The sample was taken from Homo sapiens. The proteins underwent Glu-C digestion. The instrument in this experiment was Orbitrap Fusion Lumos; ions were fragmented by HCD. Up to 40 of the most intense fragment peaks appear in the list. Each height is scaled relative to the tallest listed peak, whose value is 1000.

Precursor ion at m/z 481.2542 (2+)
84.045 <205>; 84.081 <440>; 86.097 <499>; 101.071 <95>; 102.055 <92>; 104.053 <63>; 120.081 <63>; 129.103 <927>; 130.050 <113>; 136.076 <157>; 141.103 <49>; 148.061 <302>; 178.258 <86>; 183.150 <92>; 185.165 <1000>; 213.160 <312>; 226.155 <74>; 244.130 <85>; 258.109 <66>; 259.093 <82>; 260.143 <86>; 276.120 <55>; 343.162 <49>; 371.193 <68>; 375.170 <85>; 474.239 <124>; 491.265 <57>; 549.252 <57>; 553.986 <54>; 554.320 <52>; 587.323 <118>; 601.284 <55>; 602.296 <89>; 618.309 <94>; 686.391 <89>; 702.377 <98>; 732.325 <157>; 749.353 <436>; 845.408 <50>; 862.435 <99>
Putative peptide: VLMKDVQE [very strong]
Modified residues: none
Elemental formula: C41H72N10O14S
Mass error: -1.2 ppm
Intensity explained: 72%
Bonds covered: 6 of 7
Source protein: Protein LLP homolog (LLPH, Q9BRT6)
Observed mass: 960.494 Da
Order not fixed by the main ion series: K4-D5
Peak labels:
m/z 84.045: imm E-18
m/z 84.081: imm K-17
m/z 86.097: imm L/I
m/z 101.071: imm Q
m/z 102.055: imm E
m/z 104.053: imm M
m/z 130.050: y1-18
m/z 148.061: y1
m/z 185.165: a2
m/z 213.160: b2
m/z 244.130: internal KD
m/z 258.109: y2-18
m/z 259.093: y2-17
m/z 260.143: internal MK
m/z 276.120: y2
m/z 343.162: internal DVQ
m/z 375.170: internal MKD
m/z 474.239: internal MKDV
m/z 587.323: b5
m/z 601.284: y5-17
m/z 618.309: y5
m/z 686.391: b6
m/z 732.325: y6-17
m/z 749.353: y6
m/z 845.408: y7-17
m/z 862.435: y7